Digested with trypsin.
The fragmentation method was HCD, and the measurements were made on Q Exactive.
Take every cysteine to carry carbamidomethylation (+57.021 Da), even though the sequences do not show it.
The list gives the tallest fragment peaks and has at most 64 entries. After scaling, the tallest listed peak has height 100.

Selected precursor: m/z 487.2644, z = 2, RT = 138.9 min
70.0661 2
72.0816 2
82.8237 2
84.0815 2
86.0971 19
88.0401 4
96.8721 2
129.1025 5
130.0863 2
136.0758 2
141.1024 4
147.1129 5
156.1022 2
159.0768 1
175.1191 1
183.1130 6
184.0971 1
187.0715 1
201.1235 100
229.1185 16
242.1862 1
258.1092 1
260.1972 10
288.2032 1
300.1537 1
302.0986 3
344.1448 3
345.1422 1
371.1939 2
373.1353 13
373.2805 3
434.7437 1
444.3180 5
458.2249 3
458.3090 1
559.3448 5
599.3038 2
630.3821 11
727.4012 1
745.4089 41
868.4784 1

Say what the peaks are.
y1+ +K at 147.1129, y2+ +L at 260.1972, y3+ +I at 373.2805, y4+ +A at 444.3180, y5+ +D at 559.3448, y6+ +A at 630.3821, y7+ +D at 745.4089, b2+ +DL at 229.1185, b3+ +D at 344.1448, y1-H2O+ at 129.1025, y1-NH3+ at 130.0863, y2-H2O+ at 242.1862, y7-H2O+ at 727.4012, a1+ at 88.0401, a2+ at 201.1235, int DA-CO at 159.0768, int DA at 187.0715, int ADA at 258.1092, int LDA at 300.1537, int DAD at 302.0986, int ADAI at 371.1939, int DADA at 373.1353, immonium K-NH3 at 84.0815, immonium L/I at 86.0971

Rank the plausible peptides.
#1 DLDADAILK (prob. 99%)

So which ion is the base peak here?
The signal at m/z 201.1235 corresponds to a2+, namely the first 2 residues (DL), charge 1+, minus CO.